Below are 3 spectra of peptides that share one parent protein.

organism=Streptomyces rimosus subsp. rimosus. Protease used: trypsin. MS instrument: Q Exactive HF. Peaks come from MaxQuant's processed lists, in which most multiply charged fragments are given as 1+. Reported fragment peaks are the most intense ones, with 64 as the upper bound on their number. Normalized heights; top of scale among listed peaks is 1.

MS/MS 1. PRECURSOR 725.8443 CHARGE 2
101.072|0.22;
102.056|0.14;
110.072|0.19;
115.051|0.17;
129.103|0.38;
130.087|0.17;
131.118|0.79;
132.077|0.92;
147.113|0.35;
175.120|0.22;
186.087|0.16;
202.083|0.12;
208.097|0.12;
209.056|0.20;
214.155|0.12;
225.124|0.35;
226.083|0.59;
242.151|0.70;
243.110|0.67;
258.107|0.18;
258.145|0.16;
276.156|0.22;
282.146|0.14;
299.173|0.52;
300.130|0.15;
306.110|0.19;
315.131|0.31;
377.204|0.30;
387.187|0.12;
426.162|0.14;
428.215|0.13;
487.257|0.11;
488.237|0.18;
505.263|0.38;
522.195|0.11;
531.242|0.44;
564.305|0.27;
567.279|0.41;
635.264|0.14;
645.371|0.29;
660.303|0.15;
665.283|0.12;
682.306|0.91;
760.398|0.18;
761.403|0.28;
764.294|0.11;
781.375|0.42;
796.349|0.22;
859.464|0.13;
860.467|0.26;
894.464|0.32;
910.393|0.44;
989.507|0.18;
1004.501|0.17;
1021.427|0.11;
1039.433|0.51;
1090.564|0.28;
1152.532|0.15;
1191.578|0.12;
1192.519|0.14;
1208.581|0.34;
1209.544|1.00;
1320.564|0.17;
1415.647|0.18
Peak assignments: immonium Q 101.072; immonium E 102.056; y1-H2O+ 129.103; y1-NH3+ 130.087; y1+ 147.113; a2+ 214.155; b2-NH3+ 225.124; b2+ 242.151; y2-H2O+ 258.145; y2+ 276.156; b3-NH3+ 282.146; b3+ 299.173; y3-NH3+ 387.187; int QGLE 428.215; y4+ 567.279; y11-H2O++ 660.303; y5-NH3+ 665.283; y5+ 682.306; y6+ 796.349; y7+ 910.393; y8-H2O+ 1021.427; y8+ 1039.433; y10-NH3+ 1192.519; y10+ 1209.544; y11-NH3+ 1320.564
Proposed sequence: LQGLENNDYQEK (0.99)

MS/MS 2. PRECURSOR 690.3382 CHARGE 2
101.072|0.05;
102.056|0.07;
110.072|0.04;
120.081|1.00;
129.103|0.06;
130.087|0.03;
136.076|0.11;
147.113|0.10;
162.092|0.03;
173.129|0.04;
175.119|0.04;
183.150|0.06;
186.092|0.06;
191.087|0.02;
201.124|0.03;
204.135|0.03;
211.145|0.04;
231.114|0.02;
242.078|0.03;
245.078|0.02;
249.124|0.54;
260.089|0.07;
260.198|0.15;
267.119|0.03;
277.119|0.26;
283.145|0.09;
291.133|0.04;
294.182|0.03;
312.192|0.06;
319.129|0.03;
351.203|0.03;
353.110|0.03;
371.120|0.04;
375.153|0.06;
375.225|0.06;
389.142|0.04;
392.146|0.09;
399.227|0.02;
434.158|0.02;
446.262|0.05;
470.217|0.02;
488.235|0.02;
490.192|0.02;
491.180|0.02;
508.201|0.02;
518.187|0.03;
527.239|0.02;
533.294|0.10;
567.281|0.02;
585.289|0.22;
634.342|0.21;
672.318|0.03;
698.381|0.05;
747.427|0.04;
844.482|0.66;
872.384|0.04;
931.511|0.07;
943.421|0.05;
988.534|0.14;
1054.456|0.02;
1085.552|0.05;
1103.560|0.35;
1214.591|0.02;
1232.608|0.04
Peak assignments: immonium E 102.056; immonium F 120.081; y1-H2O+ 129.103; y1-NH3+ 130.087; y1+ 147.113; int PI-CO 183.150; int PI 211.145; int DGS-H2O 242.078; int ED 245.078; a2+ 249.124; int DGS 260.089; y2+ 260.198; b2+ 277.119; int PIT-H2O 294.182; int PIT 312.192; int TSAD 375.153; y3+ 375.225; b3+ 392.146; int SPIT 399.227; y4+ 446.262; b5-H2O+ 518.187; y5+ 533.294; int PITSAD 585.289; y6+ 634.342; y7+ 747.427; y8+ 844.482; y9+ 931.511; y10+ 988.534; y11-H2O+ 1085.552; y11+ 1103.560; y12-H2O+ 1214.591; y12+ 1232.608
Proposed sequence: FEDGSPITSADIK (0.99)

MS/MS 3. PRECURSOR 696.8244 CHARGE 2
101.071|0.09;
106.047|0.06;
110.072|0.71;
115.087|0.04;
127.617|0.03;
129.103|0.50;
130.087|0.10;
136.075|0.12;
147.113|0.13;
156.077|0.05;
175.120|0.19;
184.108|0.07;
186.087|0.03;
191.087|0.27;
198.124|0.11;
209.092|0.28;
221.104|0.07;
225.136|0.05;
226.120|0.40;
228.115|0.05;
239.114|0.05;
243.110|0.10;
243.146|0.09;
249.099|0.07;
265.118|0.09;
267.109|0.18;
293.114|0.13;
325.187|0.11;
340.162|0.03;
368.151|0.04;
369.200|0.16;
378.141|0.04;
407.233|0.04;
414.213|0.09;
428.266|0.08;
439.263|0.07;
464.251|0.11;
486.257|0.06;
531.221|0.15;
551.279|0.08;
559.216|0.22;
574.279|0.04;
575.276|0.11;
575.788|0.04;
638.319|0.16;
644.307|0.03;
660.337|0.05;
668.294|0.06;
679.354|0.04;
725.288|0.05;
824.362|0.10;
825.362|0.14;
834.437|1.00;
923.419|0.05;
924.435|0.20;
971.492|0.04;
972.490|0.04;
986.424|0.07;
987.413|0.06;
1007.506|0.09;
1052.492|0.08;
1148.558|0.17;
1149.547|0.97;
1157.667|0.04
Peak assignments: immonium H 110.072; y1-H2O+ 129.103; y1-NH3+ 130.087; immonium Y 136.075; y1+ 147.113; a2+ 265.118; b2+ 293.114; y7++ 369.200; y3+ 407.233; y4+ 464.251; y9++ 486.257; a4+ 531.221; y5+ 551.279; b4+ 559.216; y6+ 638.319; b7-H2O+ 824.362; y8+ 834.437; y9+ 971.492; y9+ 13C 972.490; b9+ 986.424
Proposed sequence: YEEHPVSSGPYK (0.99)

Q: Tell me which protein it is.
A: Glutathione-binding protein GsiB (gsiB, A0ABY3Z012).

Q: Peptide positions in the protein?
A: FEDGSPITSADIK (127-139), YEEHPVSSGPYK (221-232), LQGLENNDYQEK (444-455).

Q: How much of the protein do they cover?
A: 6% of the sequence (37 out of 576 residues).